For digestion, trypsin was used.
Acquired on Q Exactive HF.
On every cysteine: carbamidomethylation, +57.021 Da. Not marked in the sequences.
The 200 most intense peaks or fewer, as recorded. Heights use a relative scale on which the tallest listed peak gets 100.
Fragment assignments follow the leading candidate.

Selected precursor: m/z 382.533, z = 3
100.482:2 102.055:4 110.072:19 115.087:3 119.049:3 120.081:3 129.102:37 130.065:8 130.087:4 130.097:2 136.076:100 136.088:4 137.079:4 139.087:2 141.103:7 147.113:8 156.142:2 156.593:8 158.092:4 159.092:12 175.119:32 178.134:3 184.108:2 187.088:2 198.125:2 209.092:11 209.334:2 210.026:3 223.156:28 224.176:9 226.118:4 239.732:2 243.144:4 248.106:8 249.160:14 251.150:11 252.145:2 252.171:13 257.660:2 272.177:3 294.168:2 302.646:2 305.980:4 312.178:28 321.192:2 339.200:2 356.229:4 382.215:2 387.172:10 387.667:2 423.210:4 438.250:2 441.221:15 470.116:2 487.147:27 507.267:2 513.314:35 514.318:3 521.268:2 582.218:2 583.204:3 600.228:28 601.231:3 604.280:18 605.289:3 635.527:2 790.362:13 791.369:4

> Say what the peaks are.
175.119 -> y1; 312.178 -> y2; 156.593 -> y2^2+; 441.221 -> y3; 604.280 -> y4; 302.646 -> y4^2+; 790.362 -> y5; 243.144 -> b2; 356.229 -> b3; 158.092 -> y1-NH3; 294.168 -> y2-H2O; 423.210 -> y3-H2O; 387.172 -> y5-NH3^2+; 507.267 -> y7-H2O^2+; 226.118 -> b2-NH3; 339.200 -> b3-NH3; 102.055 -> immonium E; 110.072 -> immonium H; 136.076 -> immonium Y; 159.092 -> immonium W; 137.079 -> immonium Y isotope; 605.289 -> y4 isotope; 791.369 -> y5 isotope

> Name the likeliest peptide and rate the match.
NKIWYEHR
Estimated confidence: 0.98

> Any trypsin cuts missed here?
The chain stayed uncut after K2, which makes 1.

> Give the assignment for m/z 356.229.
m/z 356.229 is identified as b3, representing the first 3 residues (NKI), charge 1+.

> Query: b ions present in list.
b2 and b3.